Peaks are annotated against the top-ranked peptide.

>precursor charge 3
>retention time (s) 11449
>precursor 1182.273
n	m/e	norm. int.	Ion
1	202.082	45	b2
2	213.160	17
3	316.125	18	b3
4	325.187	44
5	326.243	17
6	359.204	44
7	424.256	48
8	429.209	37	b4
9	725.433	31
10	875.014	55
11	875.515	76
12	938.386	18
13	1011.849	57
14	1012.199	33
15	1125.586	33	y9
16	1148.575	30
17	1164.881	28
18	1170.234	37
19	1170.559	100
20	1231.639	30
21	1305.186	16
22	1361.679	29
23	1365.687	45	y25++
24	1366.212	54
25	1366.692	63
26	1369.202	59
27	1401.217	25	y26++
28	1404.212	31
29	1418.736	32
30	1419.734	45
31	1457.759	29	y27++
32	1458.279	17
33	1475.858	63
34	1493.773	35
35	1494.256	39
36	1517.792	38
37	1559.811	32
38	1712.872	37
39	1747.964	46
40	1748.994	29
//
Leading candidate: NSNIMAIAPTATIANITGVSQSIEPTYQNLYVK, carrying a sodium ion in place of a proton (+21.982 Da) at an undetermined site [0.40]; alternatively none of these [0.60]

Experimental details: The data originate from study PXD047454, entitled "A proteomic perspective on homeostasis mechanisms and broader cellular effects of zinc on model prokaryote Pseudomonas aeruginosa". The sample was obtained from Pseudomonas aeruginosa PAO1. Conditions of this sample: material: cells; medium: M9 minimal medium; time: 16 h (mid-log phase). Protease for the digest: trypsin. For these measurements the instrument was Q Exactive.